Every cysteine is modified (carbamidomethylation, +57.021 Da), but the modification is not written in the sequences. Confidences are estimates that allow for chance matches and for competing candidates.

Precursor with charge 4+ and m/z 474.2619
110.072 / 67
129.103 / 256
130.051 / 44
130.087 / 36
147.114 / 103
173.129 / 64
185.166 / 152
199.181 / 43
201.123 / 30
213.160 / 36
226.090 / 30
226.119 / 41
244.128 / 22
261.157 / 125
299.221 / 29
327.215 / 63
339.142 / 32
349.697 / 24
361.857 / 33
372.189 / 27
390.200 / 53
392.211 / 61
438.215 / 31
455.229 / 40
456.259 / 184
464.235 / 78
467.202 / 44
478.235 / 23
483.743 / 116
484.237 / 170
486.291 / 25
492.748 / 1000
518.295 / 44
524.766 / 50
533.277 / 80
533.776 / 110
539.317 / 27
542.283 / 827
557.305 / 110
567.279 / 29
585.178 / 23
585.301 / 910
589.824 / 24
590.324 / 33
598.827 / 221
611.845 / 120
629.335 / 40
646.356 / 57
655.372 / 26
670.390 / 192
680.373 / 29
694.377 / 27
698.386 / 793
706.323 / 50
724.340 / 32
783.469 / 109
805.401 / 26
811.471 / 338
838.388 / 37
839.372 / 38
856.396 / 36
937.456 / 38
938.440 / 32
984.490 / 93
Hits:
#1 RGIEELLVGGSHQKENK (99%)
Molecular formula: C80H136N26O27 | Calculated mass: 1893.0068 Da | Error: +6.2 ppm | Explained intensity: 84% | Bond coverage: 13 of 16 | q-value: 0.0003 | Organism: Pogona vitticeps | Measured neutral mass: 1893.018 Da
What each peak is: y1 (147.114), y2 (261.157), y3 (390.200), y4 (518.295), y5 (646.356), y6++ (392.211), y8++ (464.235), y9 (984.490), y9++ (492.748), y10++ (542.283), y10+++ (361.857), y11++ (598.827), y12++ (655.372), b3 (327.215), b4 (456.259), b5 (585.301), b6 (698.386), b6++ (349.697), b7 (811.471), y1-H2O (129.103), y1-NH3 (130.087), y2-NH3 (244.128), y3-H2O (372.189), y8-H2O++ (455.229), y9-H2O++ (483.743), y9-NH3++ (484.237), y10-H2O++ (533.277), y11-H2O++ (589.824), b6-H2O (680.373), a3 (299.221), a5 (557.305), a6 (670.390), internal LV-CO (185.166), internal LV (213.160), internal GGSH (339.142), imm(H) (110.072), y11-H2O++ M+1 (590.324)

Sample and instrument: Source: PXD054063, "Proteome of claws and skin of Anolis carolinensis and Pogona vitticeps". Species in the dataset: Anolis carolinensis and Pogona vitticeps. Sample conditions: material: back skin. Proteolytic enzyme: trypsin. Spectra were acquired by HCD fragmentation; the instrument was Orbitrap Exploris 480.